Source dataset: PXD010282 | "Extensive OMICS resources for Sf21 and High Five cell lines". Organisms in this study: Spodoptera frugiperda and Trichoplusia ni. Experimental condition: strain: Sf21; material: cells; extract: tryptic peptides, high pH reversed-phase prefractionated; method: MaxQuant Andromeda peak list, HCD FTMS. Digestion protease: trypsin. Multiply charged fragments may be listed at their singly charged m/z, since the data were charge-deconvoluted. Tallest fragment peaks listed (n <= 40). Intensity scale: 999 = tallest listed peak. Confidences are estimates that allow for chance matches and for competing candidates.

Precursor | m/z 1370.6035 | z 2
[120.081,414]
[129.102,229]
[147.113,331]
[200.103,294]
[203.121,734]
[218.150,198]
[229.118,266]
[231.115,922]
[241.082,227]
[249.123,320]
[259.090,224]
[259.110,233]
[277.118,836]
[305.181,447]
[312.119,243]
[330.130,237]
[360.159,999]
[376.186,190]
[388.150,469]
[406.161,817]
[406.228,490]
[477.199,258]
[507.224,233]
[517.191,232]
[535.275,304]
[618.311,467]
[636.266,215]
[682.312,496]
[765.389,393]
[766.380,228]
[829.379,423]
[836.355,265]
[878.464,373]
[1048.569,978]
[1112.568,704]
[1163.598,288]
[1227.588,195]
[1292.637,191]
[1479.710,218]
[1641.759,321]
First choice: MVEFEEAQAYADEN[+0.9840]GLLFM[+15.9949]ETSAK, probability 0.98
PTMs: deamidation on N14 and oxidation on M19
Molecular formula: C119H178N26O44S2
Monoisotopic mass: 2739.1932 Da
Error: -0.3 ppm
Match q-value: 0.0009
Precursor neutral mass: 2739.192 Da
Peak assignments: 120.081 [Imm-F]; 129.102 [y1-H2O]; 147.113 [y1]; 200.103 [internal AQ]; 203.121 [a2]; 218.150 [y2]; 229.118 [internal VE]; 231.115 [b2]; 241.082 [internal EE-H2O]; 249.123 [internal EF-CO]; 259.090 [internal EE]; 259.110 [internal EF-H2O]; 277.118 [internal EF]; 305.181 [y3]; 312.119 [internal EEA-H2O]; 330.130 [internal EEA]; 360.159 [b3]; 376.186 [internal VEF]; 388.150 [internal EFE-H2O]; 406.161 [internal EFE]; 406.228 [y4]; 477.199 [internal FEEA]; 507.224 [b4]; 535.275 [y5]; 618.311 [y6-CH4SO]; 636.266 [b5]; 682.312 [y6]; 829.379 [y7]; 836.355 [b7]; 878.464 [y8-CH4SO]; 1048.569 [y10-CH4SO]; 1112.568 [y10]; 1163.598 [y11-CH4SO]; 1227.588 [y11]; 1292.637 [y12-CH4SO]; 1641.759 [y15-CH4SO]